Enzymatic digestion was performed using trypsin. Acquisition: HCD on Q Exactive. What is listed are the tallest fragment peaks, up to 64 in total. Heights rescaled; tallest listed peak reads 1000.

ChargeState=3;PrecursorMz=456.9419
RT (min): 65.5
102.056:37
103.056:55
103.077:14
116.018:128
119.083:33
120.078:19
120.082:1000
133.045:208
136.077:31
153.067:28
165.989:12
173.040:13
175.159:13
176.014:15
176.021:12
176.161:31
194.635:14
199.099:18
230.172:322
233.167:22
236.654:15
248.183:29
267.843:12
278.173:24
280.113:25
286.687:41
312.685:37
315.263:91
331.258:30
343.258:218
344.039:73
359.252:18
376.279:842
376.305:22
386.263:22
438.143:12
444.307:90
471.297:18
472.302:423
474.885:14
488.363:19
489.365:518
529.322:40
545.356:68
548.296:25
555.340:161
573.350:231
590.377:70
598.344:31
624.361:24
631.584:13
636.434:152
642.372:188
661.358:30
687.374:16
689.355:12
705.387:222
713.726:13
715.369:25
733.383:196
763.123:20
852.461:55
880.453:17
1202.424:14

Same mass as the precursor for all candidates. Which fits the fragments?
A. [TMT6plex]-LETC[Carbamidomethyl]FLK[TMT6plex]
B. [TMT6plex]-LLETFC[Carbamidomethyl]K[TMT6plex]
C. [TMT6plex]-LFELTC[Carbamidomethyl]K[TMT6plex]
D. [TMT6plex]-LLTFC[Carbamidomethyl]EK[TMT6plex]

A

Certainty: 0.99
Ion assignments: {"immonium E": 102.06, "immonium F": 120.08, "immonium C(cam)": 133.05, "whole tag": 230.17, "a1": 315.26, "b1": 343.26, "y1-NH3": 359.25, "y1": 376.28, "a2": 444.31, "b2": 472.30, "y2": 489.37, "a3": 545.36, "b3-H2O": 555.34, "b3": 573.35, "y3": 636.43, "a4": 705.39, "b4-H2O": 715.37, "b4": 733.38, "a5": 852.46, "b5": 880.45}